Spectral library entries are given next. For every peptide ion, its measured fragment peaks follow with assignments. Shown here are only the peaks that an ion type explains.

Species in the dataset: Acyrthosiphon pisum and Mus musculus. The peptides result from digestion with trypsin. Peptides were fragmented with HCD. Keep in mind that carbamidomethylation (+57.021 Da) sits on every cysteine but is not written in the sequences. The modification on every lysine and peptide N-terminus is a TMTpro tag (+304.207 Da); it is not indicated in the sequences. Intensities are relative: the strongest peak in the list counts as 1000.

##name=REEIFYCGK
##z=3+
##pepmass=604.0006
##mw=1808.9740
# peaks
120.081|683 (F immonium)
136.076|693 (Y immonium)
305.214|346 (whole tag)
334.690|79 (y3++)
360.204|278 (b3++)
416.745|86 (b4++)
451.320|1000 (y1)
490.281|231 (b5++)
508.341|613 (y2)
571.813|151 (b6++)
573.333|78 (b2-NH3)
651.827|84 (b7++)
668.372|555 (y3)
691.408|179 (a3)
702.374|374 (b3-NH3)
719.401|244 (b3)
815.458|268 (b4-NH3)
831.435|280 (y4)
832.486|130 (b4)
951.559|197 (a5)
962.527|219 (b5-NH3)
978.499|136 (y5)
979.557|239 (b5)
1114.622|222 (a6)
1142.619|165 (b6)
1359.670|92 (b8)
ID confidence: 99%

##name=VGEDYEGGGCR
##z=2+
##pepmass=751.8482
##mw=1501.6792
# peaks
112.087|95 (R-NH3 immonium)
136.076|194 (Y immonium)
158.092|83 (y1-NH3)
175.119|322 (y1)
244.093|36 (EGG internal)
302.099|36 (GED internal)
305.215|179 (whole tag)
318.124|51 (y2-NH3)
375.145|65 (y3-NH3)
376.288|201 (a1)
392.172|45 (y3)
404.283|223 (b1)
432.168|43 (y4-NH3)
449.193|51 (y4)
489.189|109 (y5-NH3)
506.214|403 (y5)
590.347|74 (b3)
618.229|45 (y6-NH3)
635.255|41 (y6)
705.373|357 (b4)
742.840|39 (precursor-H2O++)
781.292|67 (y7-NH3)
798.320|1000 (y7)
840.442|40 (a5)
868.439|94 (b5)
913.347|218 (y8)
969.486|44 (a6)
997.481|174 (b6)
1042.393|50 (y9)
1054.503|61 (b7)
1099.412|408 (y10)
1111.520|40 (b8)
1168.545|72 (b9)
ID confidence: 99%

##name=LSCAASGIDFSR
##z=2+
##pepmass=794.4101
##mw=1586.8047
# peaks
120.081|256 (F immonium)
158.092|120 (y1-NH3)
175.119|561 (y1)
245.124|87 (y2-NH3)
305.215|407 (whole tag)
347.680|103 (y6++)
390.304|214 (a1)
392.193|69 (y3-NH3)
409.220|1000 (y3)
418.299|382 (b1)
505.331|110 (b2)
507.219|76 (y4-NH3)
524.247|94 (y4)
665.363|102 (b3)
694.352|629 (y6)
736.398|212 (b4)
781.386|126 (y7)
785.405|122 (precursor-H2O++)
807.436|200 (b5)
852.422|124 (y8)
894.469|124 (b6)
951.490|204 (b7)
1064.576|80 (b8)
1083.489|150 (y10)
1170.522|573 (y11)
1179.601|314 (b9)
ID confidence: 99%

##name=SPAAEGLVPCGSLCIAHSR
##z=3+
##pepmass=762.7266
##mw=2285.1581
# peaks
110.071|565 (H immonium)
175.119|101 (y1)
201.087|73 (AE internal)
201.124|81 (SL internal)
230.096|62 (PC-CO internal)
246.127|61 (LC-CO internal)
258.091|75 (PC internal)
258.109|43 (AEG internal)
262.151|48 (y2)
274.122|47 (LC internal)
305.215|113 (whole tag)
392.247|288 (b1)
399.209|40 (y3)
409.223|157 (IAHS internal)
470.248|88 (y4)
560.337|316 (b3)
580.769|60 (y10++)
583.332|57 (y5)
629.295|130 (y11++)
631.374|316 (b4)
743.362|109 (y6)
760.417|134 (b5)
817.438|992 (b6)
856.445|54 (y7)
902.529|119 (a7)
930.523|346 (b7)
943.479|57 (y8)
1000.500|234 (y9)
1029.593|85 (b8)
1160.531|170 (y10)
1240.562|103 (y11-NH3)
1257.585|1000 (y11)
ID confidence: 99%